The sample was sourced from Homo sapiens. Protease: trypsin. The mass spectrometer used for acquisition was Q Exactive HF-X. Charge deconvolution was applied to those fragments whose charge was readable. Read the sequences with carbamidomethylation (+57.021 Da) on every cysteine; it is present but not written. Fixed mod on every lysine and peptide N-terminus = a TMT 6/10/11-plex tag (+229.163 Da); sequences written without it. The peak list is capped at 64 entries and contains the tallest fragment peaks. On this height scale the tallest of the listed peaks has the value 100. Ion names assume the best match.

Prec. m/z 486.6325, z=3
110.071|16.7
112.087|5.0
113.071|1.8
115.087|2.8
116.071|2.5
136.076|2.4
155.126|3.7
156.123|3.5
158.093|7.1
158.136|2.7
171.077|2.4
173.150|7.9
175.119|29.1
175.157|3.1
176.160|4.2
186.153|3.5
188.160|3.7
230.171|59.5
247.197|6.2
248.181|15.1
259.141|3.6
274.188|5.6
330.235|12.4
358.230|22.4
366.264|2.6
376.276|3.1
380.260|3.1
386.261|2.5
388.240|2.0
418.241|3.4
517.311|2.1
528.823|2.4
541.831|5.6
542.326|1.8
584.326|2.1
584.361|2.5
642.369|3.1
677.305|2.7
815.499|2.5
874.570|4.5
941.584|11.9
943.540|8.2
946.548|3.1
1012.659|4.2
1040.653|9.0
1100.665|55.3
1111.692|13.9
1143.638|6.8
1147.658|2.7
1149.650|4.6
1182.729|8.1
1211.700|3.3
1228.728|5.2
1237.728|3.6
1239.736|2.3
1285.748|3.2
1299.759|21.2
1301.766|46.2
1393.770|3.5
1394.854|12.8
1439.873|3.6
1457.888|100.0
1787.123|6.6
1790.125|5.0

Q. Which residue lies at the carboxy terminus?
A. R = arginine.

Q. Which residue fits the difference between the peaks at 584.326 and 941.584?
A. Observed difference: 357.258. Matching residue: lysine (K) with a TMT 6/10/11-plex tag. Residue mass: 357.258.

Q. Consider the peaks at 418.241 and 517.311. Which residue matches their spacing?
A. The observed gap, 99.070, agrees with the residue mass of valine (V), 99.068.

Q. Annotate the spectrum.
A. 112.087 immonium R-17 | 158.093 y1-17 | 175.119 y1 | 230.171 whole tag | 259.141 y2-17 | 330.235 a1 | 358.230 b1 | 418.241 y4 | 517.311 y5 | 541.831 y8-18^2+ | 542.326 y8-17^2+ | 584.326 b3 | 584.361 int(PEK) | 874.570 y6 | 941.584 b4 | 1012.659 a5 | 1040.653 b5 | 1100.665 y8 | 1111.692 b6 | 1182.729 b7 | 1457.888 p

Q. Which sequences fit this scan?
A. QPEKVAATR (0.99)